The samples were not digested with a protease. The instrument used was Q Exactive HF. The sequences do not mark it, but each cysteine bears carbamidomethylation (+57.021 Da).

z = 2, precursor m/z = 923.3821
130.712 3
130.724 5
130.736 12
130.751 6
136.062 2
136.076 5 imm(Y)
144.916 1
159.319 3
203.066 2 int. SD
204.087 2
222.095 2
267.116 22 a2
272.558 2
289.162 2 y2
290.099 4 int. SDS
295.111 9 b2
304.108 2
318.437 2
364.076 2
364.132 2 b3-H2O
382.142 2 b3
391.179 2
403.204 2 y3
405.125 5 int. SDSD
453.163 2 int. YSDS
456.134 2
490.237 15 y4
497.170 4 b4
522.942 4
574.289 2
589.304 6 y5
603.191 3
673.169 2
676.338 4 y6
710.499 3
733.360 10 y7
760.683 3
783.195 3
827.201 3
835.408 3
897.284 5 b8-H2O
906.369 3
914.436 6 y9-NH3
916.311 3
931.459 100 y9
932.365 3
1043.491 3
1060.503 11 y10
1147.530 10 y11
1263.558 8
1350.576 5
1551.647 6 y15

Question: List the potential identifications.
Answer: MYSDSDSEPTGSVSNRN
Reliability: confident, 99%

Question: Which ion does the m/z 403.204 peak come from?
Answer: That's y3 at m/z 403.204, in other words the last 3 residues (NRN), charge 1+.

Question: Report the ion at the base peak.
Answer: Peak at m/z 931.459, assigned y9: the last 9 residues (PTGSVSNRN), charge 1+.

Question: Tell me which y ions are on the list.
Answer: y2, y3, y4, y5, y6, y7, y9, y10, y11 and y15.

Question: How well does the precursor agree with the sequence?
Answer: The expected m/z is 923.3814, making the error +0.7 ppm.